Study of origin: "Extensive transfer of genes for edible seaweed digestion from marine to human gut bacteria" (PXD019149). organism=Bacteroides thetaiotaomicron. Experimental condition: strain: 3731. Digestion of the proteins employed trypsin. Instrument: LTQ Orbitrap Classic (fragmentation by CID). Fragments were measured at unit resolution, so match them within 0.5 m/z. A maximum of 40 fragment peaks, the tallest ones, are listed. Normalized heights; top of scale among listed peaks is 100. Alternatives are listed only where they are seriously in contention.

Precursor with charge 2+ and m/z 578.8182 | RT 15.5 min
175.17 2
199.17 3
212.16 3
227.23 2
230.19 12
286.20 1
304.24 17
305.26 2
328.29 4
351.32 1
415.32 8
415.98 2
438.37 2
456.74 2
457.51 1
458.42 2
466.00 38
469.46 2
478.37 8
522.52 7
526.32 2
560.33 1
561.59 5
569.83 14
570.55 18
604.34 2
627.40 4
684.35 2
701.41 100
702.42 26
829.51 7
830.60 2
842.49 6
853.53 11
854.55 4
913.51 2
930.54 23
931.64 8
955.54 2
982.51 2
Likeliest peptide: LITKPNGEER
Confidence: secure, 99%
PTMs: none
Matched intensity: 77%
From protein: Large ribosomal subunit protein uL13 (rplM, A0A0P0F9S0)
Protein positions: 97-106
Protein's organism: Bacteroides thetaiotaomicron
Precursor neutral mass: 1155.622 Da
Peaks accounted for: 175.17 (y1) | 304.24 (y2) | 701.41 (y6) | 829.51 (y7) | 930.54 (y8) | 466.00 (y8²⁺) | 522.52 (y9²⁺) | 227.23 (b2) | 328.29 (b3) | 853.53 (b8) | 982.51 (b9) | 456.74 (y8-H2O²⁺) | 438.37 (b4-H2O) | 199.17 (a2) | 569.83 (p-H2O²⁺) | 702.42 (y6 iso1) | 830.60 (y7 iso1) | 854.55 (b8 iso1) | 931.64 (y8 iso1)